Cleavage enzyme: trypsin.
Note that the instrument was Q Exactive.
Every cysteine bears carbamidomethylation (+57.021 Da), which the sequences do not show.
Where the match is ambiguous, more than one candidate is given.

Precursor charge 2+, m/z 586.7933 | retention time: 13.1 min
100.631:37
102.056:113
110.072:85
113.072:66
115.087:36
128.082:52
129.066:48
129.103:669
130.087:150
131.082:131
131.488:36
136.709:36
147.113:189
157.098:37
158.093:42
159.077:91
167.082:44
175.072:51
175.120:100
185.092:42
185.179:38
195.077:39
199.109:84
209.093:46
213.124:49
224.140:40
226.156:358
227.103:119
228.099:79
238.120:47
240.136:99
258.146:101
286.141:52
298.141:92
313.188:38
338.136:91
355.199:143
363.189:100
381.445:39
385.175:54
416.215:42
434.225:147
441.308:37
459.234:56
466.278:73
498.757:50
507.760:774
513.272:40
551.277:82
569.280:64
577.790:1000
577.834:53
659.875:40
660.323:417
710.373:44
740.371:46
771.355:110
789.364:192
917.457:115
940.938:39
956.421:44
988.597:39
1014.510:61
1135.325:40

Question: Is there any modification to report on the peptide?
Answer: No reportable modification.

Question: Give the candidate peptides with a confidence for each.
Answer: ASPKEPEASEK
Certainty: near certain
Alternative assignments: none

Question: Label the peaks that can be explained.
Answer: {"102.056": "immonium E", "129.103": "y1-H2O", "130.087": "y1-NH3", "131.082": "a2", "147.113": "y1", "157.098": "internal SP-CO", "159.077": "b2", "167.082": "internal SP-H2O", "185.092": "internal SP", "199.109": "internal EP-CO", "209.093": "internal EP-H2O", "226.156": "internal PK", "227.103": "internal EP", "238.120": "b3-H2O", "258.146": "y2-H2O", "298.141": "internal PEA", "313.188": "internal SPK", "355.199": "internal PKE", "363.189": "y3", "385.175": "internal PEAS", "416.215": "y4-H2O", "434.225": "y4", "459.234": "y8(2+)", "498.757": "y9-H2O(2+)", "507.760": "y9(2+)", "513.272": "b5", "551.277": "y10(2+)", "577.790": "precursor-H2O(2+)", "660.323": "y6", "771.355": "y7-H2O", "789.364": "y7", "917.457": "y8", "1014.510": "y9"}

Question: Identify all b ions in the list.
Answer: b2 and b5.